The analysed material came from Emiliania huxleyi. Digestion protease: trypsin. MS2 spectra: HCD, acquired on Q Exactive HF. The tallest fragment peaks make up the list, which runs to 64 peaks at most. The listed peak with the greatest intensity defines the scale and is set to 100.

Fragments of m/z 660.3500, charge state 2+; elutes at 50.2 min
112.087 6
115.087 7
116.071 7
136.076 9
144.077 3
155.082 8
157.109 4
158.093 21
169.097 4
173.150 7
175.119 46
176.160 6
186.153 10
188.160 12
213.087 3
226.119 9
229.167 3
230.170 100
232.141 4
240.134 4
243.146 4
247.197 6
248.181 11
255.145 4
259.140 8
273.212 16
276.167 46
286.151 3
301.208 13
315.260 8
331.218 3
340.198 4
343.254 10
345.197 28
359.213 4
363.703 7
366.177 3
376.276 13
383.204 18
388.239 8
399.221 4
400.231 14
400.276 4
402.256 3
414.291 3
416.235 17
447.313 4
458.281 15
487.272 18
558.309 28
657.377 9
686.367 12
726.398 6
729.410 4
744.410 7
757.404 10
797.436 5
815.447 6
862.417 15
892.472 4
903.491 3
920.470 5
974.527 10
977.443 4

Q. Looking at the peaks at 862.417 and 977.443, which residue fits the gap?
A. The gap equals 115.026 and corresponds to aspartate (D), which has a residue mass of 115.027.

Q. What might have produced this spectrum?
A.
1. [TMT6plex]-LDGGNAYPGAR, confident, 99%

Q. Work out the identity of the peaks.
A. cleaved tag at 230.170 | y1 at 175.119 | y1-NH3 at 158.093 | y4-NH3 at 383.204 | b2 at 458.281 | y9 at 862.417 | y4 at 400.231 | b5 at 686.367 | b1 at 343.254 | b6 at 757.404 | immonium Y at 136.076 | int PGA at 226.119 | a1 at 315.260 | immonium R-NH3 at 112.087 | b7 at 920.470 | y1-H2O at 157.109 | a6 at 729.410 | a7 at 892.472 | y10 at 977.443 | y3-NH3 at 286.151 | y7-NH3++ at 366.177
Probably co-isolated: [TMT6plex]-DAAAVSAVETR (2+, m/z 659.86): y2 at 276.167 | b2 at 416.235 | b3 at 487.272 | b4 at 558.309 | b5 at 657.377 | b6 at 744.410 | b7 at 815.447 | y9 at 903.491 | y10 at 974.527